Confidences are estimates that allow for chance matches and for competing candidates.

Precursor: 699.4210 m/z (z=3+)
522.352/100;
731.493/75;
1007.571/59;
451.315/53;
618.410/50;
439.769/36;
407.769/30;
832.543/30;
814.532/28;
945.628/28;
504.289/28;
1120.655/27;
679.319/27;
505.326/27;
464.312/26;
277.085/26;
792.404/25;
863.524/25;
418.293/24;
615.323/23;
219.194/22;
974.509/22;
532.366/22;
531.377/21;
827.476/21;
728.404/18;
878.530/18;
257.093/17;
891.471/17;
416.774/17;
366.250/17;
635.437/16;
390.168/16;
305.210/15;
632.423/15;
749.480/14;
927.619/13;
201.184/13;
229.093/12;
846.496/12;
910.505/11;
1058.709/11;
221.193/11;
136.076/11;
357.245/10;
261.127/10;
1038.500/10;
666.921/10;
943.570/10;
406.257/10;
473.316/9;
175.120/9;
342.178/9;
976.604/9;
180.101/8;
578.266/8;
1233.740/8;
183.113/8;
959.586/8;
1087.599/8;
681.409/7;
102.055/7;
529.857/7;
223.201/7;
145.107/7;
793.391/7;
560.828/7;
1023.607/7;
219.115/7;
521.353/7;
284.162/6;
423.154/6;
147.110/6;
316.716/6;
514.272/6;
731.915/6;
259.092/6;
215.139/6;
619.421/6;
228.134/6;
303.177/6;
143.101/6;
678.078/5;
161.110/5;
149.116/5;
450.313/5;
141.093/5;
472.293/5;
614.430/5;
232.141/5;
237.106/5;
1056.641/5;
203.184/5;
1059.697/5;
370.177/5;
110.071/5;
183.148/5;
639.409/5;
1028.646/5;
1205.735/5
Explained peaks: [(451.32, "y1+"), (522.35, "y2+"), (635.44, "y3+"), (749.48, "y4+"), (863.52, "y5+"), (976.60, "y6+"), (406.26, "b1+"), (505.33, "b2+"), (618.41, "b3+"), (731.49, "b4+"), (878.53, "b5+"), (1007.57, "b6+"), (1120.66, "b7+"), (1233.74, "b8+"), (846.50, "y5-NH3+"), (959.59, "y6-NH3+"), (814.53, "b5-CH4SO+"), (943.57, "b6-CH4SO+"), (1205.74, "a8+"), (342.18, "INN internal"), (390.17, "IM[+15.9949]E internal"), (102.06, "immonium E"), (305.21, "intact tag")]
Sequences that fit:
  [+304.2054]-TVLIM[+15.9949]ELINNIAK[+304.2054] | 99%
PTMs: an iTRAQ 8-plex tag on the N-terminus, oxidation on M5 and an iTRAQ 8-plex tag on K13; Molecular formula: C80[13C]14H166N22[15N]2O26S; Theoretical neutral mass: 2095.2536 Da; Precursor error: -5.9 ppm; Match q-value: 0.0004; Observed mass: 2095.241 Da

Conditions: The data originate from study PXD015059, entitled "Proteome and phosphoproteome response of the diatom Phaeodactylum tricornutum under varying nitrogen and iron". Origin (species): Phaeodactylum tricornutum. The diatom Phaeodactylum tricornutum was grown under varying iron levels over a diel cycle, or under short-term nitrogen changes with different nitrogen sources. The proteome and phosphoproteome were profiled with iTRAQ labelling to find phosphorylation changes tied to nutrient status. Experimental condition: material: cells. Enzyme: trypsin. Mass spectrometer used: LTQ Orbitrap Velos.